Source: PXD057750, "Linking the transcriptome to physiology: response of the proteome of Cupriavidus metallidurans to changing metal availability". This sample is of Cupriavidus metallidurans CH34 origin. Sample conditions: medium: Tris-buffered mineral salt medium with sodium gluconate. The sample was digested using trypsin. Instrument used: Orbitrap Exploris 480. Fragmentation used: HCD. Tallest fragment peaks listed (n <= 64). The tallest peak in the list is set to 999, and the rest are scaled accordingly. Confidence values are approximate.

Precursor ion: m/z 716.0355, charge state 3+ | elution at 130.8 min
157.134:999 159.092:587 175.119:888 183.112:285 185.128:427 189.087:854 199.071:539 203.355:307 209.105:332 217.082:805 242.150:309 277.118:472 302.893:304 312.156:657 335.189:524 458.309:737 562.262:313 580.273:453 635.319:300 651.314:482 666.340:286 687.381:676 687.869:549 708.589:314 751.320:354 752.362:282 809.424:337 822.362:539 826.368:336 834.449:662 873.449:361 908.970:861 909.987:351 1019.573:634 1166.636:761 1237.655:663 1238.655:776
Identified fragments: 175.119 = y(1) | 458.309 = y(4) | 687.381 = y(6) | 834.449 = y(7) | 1019.573 = y(8) | 1166.636 = y(9) | 687.869 = y(11) 2+ | 873.449 = y(14) 2+ | 908.970 = y(15) 2+ | 217.082 = b(2) | 335.189 = y(6)-H2O 2+ | 199.071 = b(2)-H2O | 312.156 = b(3)-H2O | 189.087 = a(2) | 157.134 = int(LA-CO) | 185.128 = int(LA) | 209.105 = int(HA) | 562.262 = int(K[+57.0215]FND)
Sequence: DTLAELEHAFK[+57.0215]FNDAVLR (0.90)
Elemental formula: C96H148N26O30
Calculated mass: 2145.0855 Da
Source protein: Small ribosomal subunit protein bS6 (rpsF, Q1LLW8)
Residues the ladder does not order: D1-T2, E5-E7, H8-A9, N13-D14, A15-L17